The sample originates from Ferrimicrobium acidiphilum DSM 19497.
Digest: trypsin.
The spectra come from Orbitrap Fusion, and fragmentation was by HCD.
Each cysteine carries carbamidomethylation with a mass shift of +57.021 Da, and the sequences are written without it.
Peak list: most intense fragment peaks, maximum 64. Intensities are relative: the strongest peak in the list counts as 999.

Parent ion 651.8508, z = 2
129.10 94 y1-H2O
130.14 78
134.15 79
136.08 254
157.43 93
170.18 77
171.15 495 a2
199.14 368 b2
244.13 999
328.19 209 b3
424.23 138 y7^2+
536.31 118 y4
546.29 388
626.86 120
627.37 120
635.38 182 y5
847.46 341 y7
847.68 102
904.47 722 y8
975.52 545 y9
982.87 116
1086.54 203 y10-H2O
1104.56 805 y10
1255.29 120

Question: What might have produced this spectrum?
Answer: VVEAGPDVEFIK
Confidence: 99%

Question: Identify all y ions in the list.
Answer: y4, y5, y7, y8, y9 and y10.